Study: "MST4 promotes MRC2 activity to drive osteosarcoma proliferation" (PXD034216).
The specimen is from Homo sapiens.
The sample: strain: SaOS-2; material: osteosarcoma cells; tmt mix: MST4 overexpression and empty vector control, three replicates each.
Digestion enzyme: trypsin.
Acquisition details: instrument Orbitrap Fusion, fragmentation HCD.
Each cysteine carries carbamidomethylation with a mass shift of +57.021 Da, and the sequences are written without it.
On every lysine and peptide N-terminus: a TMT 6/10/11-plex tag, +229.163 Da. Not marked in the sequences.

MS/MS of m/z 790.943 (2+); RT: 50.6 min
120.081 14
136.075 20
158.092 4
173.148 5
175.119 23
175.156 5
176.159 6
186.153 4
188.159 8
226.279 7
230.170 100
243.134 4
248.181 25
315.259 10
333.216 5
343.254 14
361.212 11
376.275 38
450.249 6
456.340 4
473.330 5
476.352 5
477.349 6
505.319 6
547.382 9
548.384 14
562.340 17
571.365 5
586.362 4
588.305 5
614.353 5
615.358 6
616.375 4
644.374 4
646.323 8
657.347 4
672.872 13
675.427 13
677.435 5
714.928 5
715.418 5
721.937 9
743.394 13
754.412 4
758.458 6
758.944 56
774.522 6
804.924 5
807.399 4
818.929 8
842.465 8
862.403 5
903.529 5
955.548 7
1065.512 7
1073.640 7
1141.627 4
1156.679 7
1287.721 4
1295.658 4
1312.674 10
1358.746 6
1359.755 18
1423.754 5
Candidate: MM(+15.99)GLEVLGEK
Certainty: fairly high
Alternative assignments: M(+15.99)MGLEVLGEK (very low)
Molecular formula: C63[13C]8H123N13[15N]2O20S2
Monoisotopic mass: 1579.8719 Da
Matched intensity: 45%
Bond coverage: 8 of 9
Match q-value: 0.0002
Protein's organism: Homo sapiens
Neutral mass: 1579.871 Da
Residues whose order the peaks leave open: G3-L4
Assignments under the best match: y1 at 376.275, y2 at 505.319, y3 at 562.340, y4 at 675.427, y6 at 903.529, y8 at 1073.640, b1 at 361.212, b5 at 807.399, y9-64 at 1156.679, b4-64 at 614.353, b5-64 at 743.394, b6-64 at 842.465, b7-64 at 955.548, a1 at 333.216, parent-64(2+) at 758.944, intact tag at 230.170